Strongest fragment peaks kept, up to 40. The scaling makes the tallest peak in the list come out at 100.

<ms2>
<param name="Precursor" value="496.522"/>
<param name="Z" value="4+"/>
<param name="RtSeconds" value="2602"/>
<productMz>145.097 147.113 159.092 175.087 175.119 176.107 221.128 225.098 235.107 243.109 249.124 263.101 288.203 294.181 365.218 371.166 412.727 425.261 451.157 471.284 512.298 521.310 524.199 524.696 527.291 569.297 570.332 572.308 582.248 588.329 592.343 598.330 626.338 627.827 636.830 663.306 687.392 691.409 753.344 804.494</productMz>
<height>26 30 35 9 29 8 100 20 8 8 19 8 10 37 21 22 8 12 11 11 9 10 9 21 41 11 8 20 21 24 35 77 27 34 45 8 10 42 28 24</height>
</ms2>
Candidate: KVQGGGALEDSHLVAGVAFK - confident, 99%
Elemental formula: C88H143N25O27 | Calculated monoisotopic mass: 1982.0585 Da | Backbone bonds with an ion: 12 of 19 | Measured neutral mass: 1982.059 Da | Residues whose order the peaks leave open: K1-G6, D10-S11, G16-V17
Peaks accounted for:
598.33	b7
636.83	y12 2+
691.41	y7
527.29	b6
294.18	y2
592.34	y6
627.83	y12-H2O 2+
147.11	y1
804.49	y8
365.22	y3
572.31	y11 2+
225.10	int. SH
471.28	y9 2+
521.31	y5
570.33	a7
243.11	int. QGG

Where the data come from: The sample originates from Xenopus laevis. The study asks which phosphatase dephosphorylates Arpp19 at serine 109 to release Xenopus oocytes from prophase arrest in response to progesterone, and identifies PP2A-B55δ. Proteomic analysis by LC-MS/MS was used in support of this work. Cleavage enzyme: trypsin. Instrument | Q Exactive Plus.